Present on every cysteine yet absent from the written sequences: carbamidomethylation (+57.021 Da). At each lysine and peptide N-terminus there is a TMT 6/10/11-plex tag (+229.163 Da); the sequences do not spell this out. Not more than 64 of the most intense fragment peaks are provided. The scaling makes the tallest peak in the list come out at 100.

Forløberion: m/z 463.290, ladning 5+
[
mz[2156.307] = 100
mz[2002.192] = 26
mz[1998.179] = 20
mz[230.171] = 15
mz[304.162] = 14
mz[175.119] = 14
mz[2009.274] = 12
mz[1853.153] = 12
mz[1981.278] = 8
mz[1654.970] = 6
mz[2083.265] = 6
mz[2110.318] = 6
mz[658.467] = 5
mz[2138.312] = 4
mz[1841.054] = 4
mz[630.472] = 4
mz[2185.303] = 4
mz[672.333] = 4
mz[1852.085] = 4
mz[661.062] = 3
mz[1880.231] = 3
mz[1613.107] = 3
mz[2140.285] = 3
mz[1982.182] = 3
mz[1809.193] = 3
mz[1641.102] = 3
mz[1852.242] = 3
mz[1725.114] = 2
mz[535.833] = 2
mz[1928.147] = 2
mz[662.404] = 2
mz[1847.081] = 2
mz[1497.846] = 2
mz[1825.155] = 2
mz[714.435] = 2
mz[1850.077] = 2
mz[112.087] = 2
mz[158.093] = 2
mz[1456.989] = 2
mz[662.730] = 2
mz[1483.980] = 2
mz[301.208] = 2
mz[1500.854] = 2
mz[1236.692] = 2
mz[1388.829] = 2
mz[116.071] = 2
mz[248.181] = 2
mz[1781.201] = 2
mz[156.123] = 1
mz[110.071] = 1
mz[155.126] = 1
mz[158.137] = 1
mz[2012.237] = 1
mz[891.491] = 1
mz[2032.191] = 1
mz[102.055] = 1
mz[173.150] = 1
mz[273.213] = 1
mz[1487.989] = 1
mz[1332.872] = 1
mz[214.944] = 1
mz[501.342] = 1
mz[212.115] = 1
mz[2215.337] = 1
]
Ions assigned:
| m/z | ion |
|---|---|
| 175.12 | y1 +R |
| 304.16 | y2 +E |
| 672.33 | y6 |
| 1654.97 | y11 |
| 2012.24 | y12 +K |
| 301.21 | b1 +A |
| 658.47 | b2 +K |
| 1641.10 | b7 |
| 1809.19 | b9 +PA |
| 1880.23 | b10 +A |
| 2009.27 | b11 +E |
| 2138.31 | b12 +E |
| 158.09 | y1-NH3 |
| 273.21 | a1 |
| 630.47 | a2 |
| 1613.11 | a7 |
| 1781.20 | a9 |
| 1852.24 | a10 |
| 1981.28 | a11 |
| 2110.32 | a12 |
| 102.06 | imm(E) |
| 112.09 | imm(R-NH3) |
| 230.17 | cleaved tag |
Sequences that fit:
1) AKPNGKKPAAEER [high, 99%]
Elemental formula: C91[13C]16H182N24[15N]4O27 | Calculated monoisotopic mass: 2311.4147 Da | Bonds covered: 7 of 12 | From protein: MOB kinase activator 2 (MOB2, Q70IA6) | Protein positions: 10-22 | Neutral mass: 2311.414 Da

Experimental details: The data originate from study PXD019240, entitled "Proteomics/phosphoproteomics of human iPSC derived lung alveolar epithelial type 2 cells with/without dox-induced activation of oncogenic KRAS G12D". Sampled organism(s): Homo sapiens. Conditions of this sample: strain: iPSC line with NKX2-1 GFP and SFTPC tdTomato reporters; material: iPSC-derived alveolar epithelial type 2 cells; genotype: doxycycline-inducible KRAS G12D in AAVS1; extract: whole proteome; tmt mix: doxycycline vs vehicle. The protease used was trypsin. Spectra from Q Exactive HF-X. Multiply charged fragments may be listed at their singly charged m/z, since the data were charge-deconvoluted.